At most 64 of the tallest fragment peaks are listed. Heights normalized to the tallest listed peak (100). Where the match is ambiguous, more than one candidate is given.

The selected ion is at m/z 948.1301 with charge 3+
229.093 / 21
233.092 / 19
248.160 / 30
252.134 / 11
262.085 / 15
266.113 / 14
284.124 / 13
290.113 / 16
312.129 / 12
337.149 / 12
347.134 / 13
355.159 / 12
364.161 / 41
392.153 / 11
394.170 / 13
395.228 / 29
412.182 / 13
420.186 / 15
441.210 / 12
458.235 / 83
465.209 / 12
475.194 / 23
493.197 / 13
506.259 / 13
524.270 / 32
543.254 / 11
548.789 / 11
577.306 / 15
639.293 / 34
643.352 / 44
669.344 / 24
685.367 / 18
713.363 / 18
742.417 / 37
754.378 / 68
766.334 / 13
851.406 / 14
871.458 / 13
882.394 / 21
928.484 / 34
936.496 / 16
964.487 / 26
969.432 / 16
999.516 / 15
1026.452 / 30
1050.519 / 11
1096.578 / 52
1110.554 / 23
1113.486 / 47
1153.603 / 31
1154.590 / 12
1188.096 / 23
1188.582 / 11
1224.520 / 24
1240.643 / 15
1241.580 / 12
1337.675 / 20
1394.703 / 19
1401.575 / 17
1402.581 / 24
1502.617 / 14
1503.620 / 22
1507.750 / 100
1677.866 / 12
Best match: GEQGPPGPP(ox)GFQGLP(ox)GPSGPAGEVGKPGER
How sure: 60%
Other contenders: none
Neutral mass: 2841.368 Da
Fragment assignments:
mz,ion
252.134,internal GPP
266.113,internal PGE-H2O
284.124,internal PGE
355.159,internal P(ox)GPS
412.182,internal EQGP
441.210,y4-NH3
458.235,y4
543.254,internal PP(ox)GFQ
548.789,y11++
577.306,y12++
643.352,y6
669.344,y14++
742.417,y7
754.378,y16++
871.458,y8
928.484,y9
999.516,y10
1096.578,y11
1110.554,y23++
1153.603,y12
1240.643,y13
1241.580,b27++
1337.675,y14
1394.703,y15
1507.750,y16
1677.866,y18

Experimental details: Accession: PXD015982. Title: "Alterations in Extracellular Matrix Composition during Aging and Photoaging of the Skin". The sample comes from Homo sapiens. Experimental condition: material: skin, inner arm (sun-protected). Digestion of the proteins employed trypsin. The instrument used was LTQ Orbitrap Velos.